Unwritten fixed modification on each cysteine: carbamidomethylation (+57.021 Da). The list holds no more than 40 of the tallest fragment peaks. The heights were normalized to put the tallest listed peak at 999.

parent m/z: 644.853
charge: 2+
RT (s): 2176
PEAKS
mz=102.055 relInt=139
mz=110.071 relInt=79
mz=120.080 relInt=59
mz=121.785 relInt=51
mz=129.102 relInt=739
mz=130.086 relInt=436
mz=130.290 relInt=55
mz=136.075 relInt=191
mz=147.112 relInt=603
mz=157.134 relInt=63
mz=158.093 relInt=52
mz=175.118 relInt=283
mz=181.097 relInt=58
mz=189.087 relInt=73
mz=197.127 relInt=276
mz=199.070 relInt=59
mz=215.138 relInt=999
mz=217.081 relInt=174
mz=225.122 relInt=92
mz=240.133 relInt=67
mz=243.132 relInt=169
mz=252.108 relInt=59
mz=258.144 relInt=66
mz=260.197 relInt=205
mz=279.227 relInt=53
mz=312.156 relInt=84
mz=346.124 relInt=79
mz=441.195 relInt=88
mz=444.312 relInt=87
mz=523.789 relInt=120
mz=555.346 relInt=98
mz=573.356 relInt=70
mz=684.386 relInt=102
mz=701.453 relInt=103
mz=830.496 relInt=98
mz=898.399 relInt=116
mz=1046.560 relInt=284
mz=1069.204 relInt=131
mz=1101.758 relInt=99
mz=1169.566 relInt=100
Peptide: ELSEEKEALLK (confident)
Intensity explained: 75%; Cleavages seen: 7 of 10; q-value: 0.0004; Precursor neutral mass: 1287.691 Da
Interpreted peaks: 215.14 (a2); 129.10 (y1-H2O); 147.11 (y1); 130.09 (y1-NH3); 1046.56 (y9); 260.20 (y2); 217.08 (internal SE); 243.13 (b2); 102.06 (a1); 523.79 (y9++); 898.40 (b8-H2O); 701.45 (y6); 555.35 (y5-H2O); 830.50 (y7); 225.12 (b2-H2O); 441.20 (b4-H2O); 444.31 (y4); 312.16 (b3-H2O); 346.12 (internal SEE); 189.09 (internal SE-CO); 573.36 (y5); 240.13 (internal EK-H2O); 258.14 (internal EK); 199.07 (internal SE-H2O)

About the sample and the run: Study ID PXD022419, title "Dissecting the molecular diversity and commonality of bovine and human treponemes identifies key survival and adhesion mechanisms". Peptides were generated by digestion with trypsin. Instrument for these spectra: Q Exactive.